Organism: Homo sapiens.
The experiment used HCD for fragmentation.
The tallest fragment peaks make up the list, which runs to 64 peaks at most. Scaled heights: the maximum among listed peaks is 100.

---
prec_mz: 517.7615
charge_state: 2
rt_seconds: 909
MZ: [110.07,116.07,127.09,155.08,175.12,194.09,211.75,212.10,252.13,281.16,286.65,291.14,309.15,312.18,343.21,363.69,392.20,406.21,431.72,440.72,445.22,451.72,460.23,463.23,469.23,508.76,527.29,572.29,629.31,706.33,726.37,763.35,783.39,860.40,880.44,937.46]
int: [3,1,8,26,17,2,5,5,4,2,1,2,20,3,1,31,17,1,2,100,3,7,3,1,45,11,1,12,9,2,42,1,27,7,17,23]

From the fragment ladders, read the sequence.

A neutral mass of 1033.508 Da follows from the precursor at m/z 517.7615 with charge 2+.

The y ladder begins at 19.018 (water plus a proton) and is read from the C-terminus:
y1 175.12: +156.10 = R
y2 312.18: +137.06 = H
y4 572.29: +260.11 = a gap that could be L/I + M(+15.99), or P + Y
y5 629.31: +57.02 = G
y6 726.37: +97.06 = P
y7 783.39: +57.02 = G
y8 880.44: +97.05 = P
y9 937.46: +57.02 = G
Going from the last y ion to the whole peptide (MH+): 97.06 = P

Starting from a proton (1.007), the b series reads from the N-terminus:
b2 155.08: +154.07 = a gap that could be G + P
b3 252.13: +97.05 = P
b4 309.15: +57.02 = G
b5 406.21: +97.06 = P
b6 463.23: +57.02 = G
b? 860.40: +397.17 = unidentified residues
From the final b ion to the full peptide (MH+, water subtracted): 156.11 = R

Sequence with mass gaps: PGPGPG{260.11}HR.

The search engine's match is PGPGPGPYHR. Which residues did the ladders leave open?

The gap of 260.11 is PY, calculated 260.116.
Whole peptide: calculated 1033.509 Da, measured 1033.508.

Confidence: 99%
Peak assignments: 110.07 = immonium H | 127.09 = a2 | 155.08 = b2 | 175.12 = y1 | 212.10 = internal GPG | 252.13 = b3 | 281.16 = a4 | 291.14 = b4-H2O | 309.15 = b4 | 312.18 = y2 | 363.69 = y6^2 | 392.20 = y7^2 | 406.21 = b5 | 440.72 = y8^2 | 445.22 = b6-H2O | 463.23 = b6 | 469.23 = y9^2 | 508.76 = prec-H2O^2 | 572.29 = y4 | 629.31 = y5 | 726.37 = y6 | 783.39 = y7 | 860.40 = b9 | 880.44 = y8 | 937.46 = y9